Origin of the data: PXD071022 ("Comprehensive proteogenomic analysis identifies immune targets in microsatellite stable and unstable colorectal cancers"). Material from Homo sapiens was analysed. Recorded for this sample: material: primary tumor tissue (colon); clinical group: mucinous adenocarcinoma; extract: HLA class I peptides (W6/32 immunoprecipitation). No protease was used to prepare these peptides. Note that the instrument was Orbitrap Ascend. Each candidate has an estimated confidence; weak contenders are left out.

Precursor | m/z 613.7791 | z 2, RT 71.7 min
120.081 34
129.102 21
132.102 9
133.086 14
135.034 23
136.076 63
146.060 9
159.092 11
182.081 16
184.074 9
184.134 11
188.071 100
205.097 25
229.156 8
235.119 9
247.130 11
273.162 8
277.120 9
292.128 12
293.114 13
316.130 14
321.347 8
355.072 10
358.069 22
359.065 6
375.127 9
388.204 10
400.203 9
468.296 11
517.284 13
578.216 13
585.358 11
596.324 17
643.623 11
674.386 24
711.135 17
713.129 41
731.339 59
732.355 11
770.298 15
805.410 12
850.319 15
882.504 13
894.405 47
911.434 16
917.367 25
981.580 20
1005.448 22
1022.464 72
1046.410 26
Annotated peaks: y1 +W at 205.097, b3 +KQM at 388.204, b6 +VED at 731.339, b7 +Y at 894.405, b8 +Q at 1022.464, y2-NH3 at 316.130, b8-NH3 at 1005.448, imm Y at 136.076, imm W at 159.092
Assignment: KQMVEDYQW
Posterior probability: 99%
Could also be: none found
Chemical formula: C55H79N13O17S
Theoretical neutral mass: 1225.5438 Da
Bond coverage: 4 of 8
Protein: Protein-tyrosine kinase 2-beta (PTK2B, Q14289)
Organism: Homo sapiens